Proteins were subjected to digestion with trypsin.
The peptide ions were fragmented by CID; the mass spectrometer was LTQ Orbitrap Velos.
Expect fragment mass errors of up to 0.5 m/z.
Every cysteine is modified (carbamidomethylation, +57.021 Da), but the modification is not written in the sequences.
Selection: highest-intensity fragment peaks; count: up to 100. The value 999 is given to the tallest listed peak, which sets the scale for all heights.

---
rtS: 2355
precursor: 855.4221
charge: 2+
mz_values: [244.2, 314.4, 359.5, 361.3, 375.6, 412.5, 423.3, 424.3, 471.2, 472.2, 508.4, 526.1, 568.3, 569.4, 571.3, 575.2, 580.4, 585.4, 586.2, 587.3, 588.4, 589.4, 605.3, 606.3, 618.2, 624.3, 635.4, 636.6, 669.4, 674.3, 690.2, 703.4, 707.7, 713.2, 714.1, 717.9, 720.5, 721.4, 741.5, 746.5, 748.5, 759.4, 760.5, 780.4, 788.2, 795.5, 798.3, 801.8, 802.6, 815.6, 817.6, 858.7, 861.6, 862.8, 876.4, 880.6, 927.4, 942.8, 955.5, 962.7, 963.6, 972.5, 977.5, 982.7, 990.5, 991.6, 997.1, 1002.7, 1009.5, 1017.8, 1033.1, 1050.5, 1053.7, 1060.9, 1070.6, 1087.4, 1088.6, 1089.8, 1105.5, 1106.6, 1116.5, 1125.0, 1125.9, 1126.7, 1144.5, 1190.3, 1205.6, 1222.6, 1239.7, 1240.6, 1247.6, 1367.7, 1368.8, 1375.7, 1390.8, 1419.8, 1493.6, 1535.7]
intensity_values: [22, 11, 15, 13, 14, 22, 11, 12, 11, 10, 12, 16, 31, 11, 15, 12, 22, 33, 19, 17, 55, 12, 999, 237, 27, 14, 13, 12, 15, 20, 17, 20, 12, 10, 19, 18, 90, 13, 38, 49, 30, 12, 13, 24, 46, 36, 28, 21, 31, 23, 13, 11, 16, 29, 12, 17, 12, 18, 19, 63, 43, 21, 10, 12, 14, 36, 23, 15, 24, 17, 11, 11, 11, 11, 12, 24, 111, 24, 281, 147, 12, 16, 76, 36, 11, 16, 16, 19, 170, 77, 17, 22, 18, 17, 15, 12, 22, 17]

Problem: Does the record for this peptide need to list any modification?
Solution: No reportable modification.

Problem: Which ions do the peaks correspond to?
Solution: [(605.3, "y4+"), (720.5, "y5+"), (1239.7, "y9+"), (1367.7, "y10+"), (585.4, "b5+"), (748.5, "b6+"), (1105.5, "b9+"), (588.4, "y4-NH3+"), (568.3, "b5-NH3+"), (972.5, "b8-H2O+"), (1088.6, "b9-NH3+"), (569.4, "b5-NH3+ 13C"), (589.4, "y4-NH3+ 13C"), (606.3, "y4+ 13C"), (721.4, "y5+ 13C"), (1089.8, "b9-NH3+ 13C"), (1106.6, "b9+ 13C"), (1240.6, "y9+ 13C"), (1368.8, "y10+ 13C")]

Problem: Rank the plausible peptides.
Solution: DNIKNYKNDPFWR (high)

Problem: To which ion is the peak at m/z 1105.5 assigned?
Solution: m/z 1105.5 is labelled b9+, which refers to the first 9 residues (DNIKNYKND), charge 1+.

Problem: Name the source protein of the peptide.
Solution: Phospholipase B-like (PLBD1, A0A8D1QID7), residues 144 to 156.

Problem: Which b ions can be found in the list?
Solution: b5, b6 and b9.

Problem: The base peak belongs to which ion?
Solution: Identity of m/z 605.3: y4+ - the last 4 residues (PFWR), charge 1+.